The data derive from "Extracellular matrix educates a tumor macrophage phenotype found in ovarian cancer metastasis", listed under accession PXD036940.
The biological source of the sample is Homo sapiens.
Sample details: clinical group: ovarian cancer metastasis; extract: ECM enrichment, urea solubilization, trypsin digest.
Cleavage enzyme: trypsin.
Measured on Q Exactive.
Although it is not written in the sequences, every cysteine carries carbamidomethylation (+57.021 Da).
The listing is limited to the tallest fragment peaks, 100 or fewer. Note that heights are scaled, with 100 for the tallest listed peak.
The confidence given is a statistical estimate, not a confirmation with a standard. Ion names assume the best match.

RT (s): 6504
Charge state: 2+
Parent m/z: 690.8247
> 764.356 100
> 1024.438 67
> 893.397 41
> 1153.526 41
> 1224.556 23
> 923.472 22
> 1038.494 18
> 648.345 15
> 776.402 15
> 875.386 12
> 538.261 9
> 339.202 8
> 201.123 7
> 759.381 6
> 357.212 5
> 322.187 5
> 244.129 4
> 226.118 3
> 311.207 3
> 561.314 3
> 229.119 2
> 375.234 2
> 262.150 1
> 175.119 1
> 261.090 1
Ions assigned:
175.119 y1 +R
322.187 y2 +F
538.261 y4 +SE
764.356 y6 +PE
893.397 y7 +E
1024.438 y8 +M
1224.556 y10 +SL
244.129 b2 +[Carbamyl]-LS
357.212 b3 +L
875.386 y7-H2O
226.118 b2-H2O
339.202 b3-H2O
201.123 internal-SL
261.090 internal-ME
Possible sequences:
#1 [Carbamyl]-LSLMEPESEFR (confidence 0.85)
Calculated monoisotopic mass: 1379.6391 Da
Mass error: -3.1 ppm
Matched intensity: 70%
Cleavages seen: 8 of 10
From protein: Perilipin-1 (PLIN1, O60240)
Residues: 407-417
Species: Homo sapiens
Neutral mass: 1379.635 Da
Stretches of unproven order: P6-E7, S8-E9